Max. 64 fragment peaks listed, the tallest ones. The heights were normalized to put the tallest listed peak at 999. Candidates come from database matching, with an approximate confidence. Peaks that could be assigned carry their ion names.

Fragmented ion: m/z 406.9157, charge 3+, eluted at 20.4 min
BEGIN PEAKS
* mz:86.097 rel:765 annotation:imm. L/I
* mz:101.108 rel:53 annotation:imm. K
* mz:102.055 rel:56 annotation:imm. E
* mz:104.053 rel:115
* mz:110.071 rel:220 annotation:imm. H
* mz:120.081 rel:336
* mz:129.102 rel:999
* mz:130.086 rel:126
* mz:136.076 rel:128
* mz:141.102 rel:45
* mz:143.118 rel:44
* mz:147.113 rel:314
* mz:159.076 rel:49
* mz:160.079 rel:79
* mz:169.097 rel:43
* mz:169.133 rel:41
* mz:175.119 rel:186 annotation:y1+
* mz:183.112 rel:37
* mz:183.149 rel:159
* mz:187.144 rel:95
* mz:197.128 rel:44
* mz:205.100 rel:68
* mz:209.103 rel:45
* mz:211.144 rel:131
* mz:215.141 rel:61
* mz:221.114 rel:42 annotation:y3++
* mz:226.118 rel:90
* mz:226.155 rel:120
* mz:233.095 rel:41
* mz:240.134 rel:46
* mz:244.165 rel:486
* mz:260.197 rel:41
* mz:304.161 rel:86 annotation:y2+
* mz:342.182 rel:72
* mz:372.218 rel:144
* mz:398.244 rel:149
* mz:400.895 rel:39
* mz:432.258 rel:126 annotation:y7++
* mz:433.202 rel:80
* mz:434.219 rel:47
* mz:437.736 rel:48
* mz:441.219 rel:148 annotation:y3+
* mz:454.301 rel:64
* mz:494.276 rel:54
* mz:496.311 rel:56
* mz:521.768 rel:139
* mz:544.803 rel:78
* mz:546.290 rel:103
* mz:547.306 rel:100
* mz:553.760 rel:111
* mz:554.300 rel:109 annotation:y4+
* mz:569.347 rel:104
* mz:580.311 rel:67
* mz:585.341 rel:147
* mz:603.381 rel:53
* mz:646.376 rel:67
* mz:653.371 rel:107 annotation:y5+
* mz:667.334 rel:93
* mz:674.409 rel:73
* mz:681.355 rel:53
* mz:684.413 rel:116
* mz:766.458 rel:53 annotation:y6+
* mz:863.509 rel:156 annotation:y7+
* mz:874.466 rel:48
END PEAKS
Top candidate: LNKPLVIHER
Estimated confidence: firm
Modified residues: none | Molecular formula: C55H95N17O14 | Share of listed intensity explained: 26% | Neutral mass: 1217.725 Da | Order taken from the database: L1-K3
Apparently also in the isolation window: KVMPIPK, charge 2, m/z 406.76; its peaks: y1+ 147.113; y2+ 244.165; y4+ 454.301; b5+ 569.347; y5+ 585.341; y6+ 684.413

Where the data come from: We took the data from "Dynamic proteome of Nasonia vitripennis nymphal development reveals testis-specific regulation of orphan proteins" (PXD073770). The sample was obtained from Nasonia vitripennis. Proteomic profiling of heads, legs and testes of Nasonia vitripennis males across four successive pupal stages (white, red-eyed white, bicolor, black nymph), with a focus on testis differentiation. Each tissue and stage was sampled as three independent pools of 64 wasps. Proteins were proteolysed with trypsin. Instrument of acquisition: Q Exactive HF.